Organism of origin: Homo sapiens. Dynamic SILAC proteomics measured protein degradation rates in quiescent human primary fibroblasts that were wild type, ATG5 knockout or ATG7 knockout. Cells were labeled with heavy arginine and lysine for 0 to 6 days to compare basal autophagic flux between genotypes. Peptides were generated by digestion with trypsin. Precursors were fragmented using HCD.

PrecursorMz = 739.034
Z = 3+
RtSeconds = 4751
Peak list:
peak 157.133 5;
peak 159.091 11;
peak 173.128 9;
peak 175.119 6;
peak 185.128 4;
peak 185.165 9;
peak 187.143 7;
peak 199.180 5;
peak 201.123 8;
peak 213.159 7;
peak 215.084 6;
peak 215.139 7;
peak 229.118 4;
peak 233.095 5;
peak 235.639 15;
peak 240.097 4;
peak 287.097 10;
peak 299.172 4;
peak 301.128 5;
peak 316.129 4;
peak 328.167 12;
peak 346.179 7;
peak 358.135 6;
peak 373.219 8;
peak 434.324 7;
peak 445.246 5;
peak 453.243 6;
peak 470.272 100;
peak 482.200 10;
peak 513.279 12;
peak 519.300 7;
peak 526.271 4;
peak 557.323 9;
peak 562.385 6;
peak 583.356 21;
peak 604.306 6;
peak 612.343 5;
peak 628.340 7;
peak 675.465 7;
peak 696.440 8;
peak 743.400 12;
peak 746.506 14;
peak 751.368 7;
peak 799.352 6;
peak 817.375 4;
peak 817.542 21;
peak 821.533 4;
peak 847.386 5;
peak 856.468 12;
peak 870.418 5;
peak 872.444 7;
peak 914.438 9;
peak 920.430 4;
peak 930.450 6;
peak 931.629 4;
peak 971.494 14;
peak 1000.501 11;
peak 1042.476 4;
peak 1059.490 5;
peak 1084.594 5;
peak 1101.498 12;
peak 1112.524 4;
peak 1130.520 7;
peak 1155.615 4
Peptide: DGNASGTTLLEALDC[+57.0215]ILPPTR selected as M+1 - very likely, 90%
Modified residues: carbamidomethylation on C15
Chemical formula: C93H156N26O34S
Share of listed intensity explained: 49%
Bond coverage: 13 of 20
Measured neutral mass: 2214.080 Da (M+1 peak)
Interpreted peaks: 175.119 [y1]; 373.219 [y3]; 470.272 [y4]; 235.639 [y4++]; 583.356 [y5]; 696.440 [y6]; 856.468 [y7]; 971.494 [y8]; 1155.615 [y10]; 287.097 [b3]; 358.135 [b4]; 817.375 [b9]; 930.450 [b10]; 1059.490 [b11]; 1130.520 [b12]; 453.243 [y4-NH3]; 799.352 [b9-H2O]; 1042.476 [b11-NH3]; 1112.524 [b12-H2O]; 157.133 [int AL-CO]; 185.128 [int AL]; 187.143 [int TL-CO]; 201.123 [int LD-CO]; 215.139 [int TL]; 229.118 [int LD]